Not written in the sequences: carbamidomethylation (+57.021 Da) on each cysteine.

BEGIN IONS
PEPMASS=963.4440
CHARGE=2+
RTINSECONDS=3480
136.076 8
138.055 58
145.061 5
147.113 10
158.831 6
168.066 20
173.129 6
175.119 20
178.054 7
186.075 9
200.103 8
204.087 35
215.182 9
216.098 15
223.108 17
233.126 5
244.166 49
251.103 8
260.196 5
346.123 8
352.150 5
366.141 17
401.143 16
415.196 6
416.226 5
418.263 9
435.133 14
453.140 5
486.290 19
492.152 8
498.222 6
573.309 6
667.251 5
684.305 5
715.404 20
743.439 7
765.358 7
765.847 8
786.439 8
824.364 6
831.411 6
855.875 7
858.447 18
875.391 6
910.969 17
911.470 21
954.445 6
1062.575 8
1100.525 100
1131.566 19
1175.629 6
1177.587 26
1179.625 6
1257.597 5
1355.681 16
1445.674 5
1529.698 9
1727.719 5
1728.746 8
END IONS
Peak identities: y1 +K (147.113), y2 +P (244.166), y7 (743.439), y8 +D (858.447), y10 +CI (1131.566), y13 +DAQ (1445.674), b2 +SY (251.103), b3 +T (352.150), b6 +EDA (667.251), a2 (223.108), prec-18^2 (954.445), immonium Y (136.076)
First choice: SYTEDAQCIDGTIEVPK
Assignment confidence: 99%
Not ruled out: none found
Modifications: only the fixed ones
Chemical formula: C81H128N20O32S
Monoisotopic mass: 1924.8724 Da
Cleavages seen: 9 of 16
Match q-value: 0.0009
Neutral mass: 1924.873 Da
Specificity: one end was not made by the enzyme
Residues the ladder does not order: S1-Y2, D5-A6, C8-I9, G11-V15

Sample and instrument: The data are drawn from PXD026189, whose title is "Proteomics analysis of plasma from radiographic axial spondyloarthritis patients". Organism: Homo sapiens. Proteins were proteolysed with trypsin. Instrument: Q Exactive HF.